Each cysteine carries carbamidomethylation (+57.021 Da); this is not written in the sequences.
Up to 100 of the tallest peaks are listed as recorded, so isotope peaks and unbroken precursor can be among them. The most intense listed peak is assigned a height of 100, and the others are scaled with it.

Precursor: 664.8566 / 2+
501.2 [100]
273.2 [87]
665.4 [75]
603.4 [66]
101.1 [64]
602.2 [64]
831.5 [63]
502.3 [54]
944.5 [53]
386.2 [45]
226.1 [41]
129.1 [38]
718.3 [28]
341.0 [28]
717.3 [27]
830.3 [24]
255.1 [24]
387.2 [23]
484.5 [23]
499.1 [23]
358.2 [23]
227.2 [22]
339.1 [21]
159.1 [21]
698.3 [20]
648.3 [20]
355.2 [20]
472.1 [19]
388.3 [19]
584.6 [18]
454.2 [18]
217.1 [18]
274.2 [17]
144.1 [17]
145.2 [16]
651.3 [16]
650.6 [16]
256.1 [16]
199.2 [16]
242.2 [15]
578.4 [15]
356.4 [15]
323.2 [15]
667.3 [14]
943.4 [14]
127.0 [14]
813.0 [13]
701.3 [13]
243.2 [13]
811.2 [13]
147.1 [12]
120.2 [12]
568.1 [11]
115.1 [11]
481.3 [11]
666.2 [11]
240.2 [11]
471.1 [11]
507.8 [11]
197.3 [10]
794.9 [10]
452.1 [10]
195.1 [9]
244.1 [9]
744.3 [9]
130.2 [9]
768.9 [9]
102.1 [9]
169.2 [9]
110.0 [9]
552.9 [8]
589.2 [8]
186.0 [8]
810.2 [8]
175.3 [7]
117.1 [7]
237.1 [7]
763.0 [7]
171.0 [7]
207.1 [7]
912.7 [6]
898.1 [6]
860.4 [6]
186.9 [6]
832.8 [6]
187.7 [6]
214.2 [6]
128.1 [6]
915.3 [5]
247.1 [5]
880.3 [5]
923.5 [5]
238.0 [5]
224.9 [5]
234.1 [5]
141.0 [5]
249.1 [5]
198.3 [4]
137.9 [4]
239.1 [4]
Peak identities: 147.1 y1 +K, 501.2 y4 +PQE, 602.2 y5 +T, 717.3 y6 +D, 830.3 y7 +L, 943.4 y8 +L, 273.2 b3 +GSQ, 386.2 b4 +I, 499.1 b5 +L, 129.1 y1-18, 127.0 b2-18, 255.1 b3-18, 481.3 b5-18, 810.2 b8-18, 117.1 a2, 358.2 a4
Call: GSQILLDTPQEK 99%
Modifications: none; Chemical formula: C57H97N15O21; Calculated mass: 1327.6983 Da; Error: +0.2 ppm; Intensity explained: 28%; Bonds covered: 7 of 11

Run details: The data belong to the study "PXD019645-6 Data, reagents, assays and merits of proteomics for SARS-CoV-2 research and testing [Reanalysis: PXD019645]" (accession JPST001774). The digest was prepared with trypsin. The measurements were made on Orbitrap Fusion Lumos. Expect fragment mass errors of up to 0.5 m/z.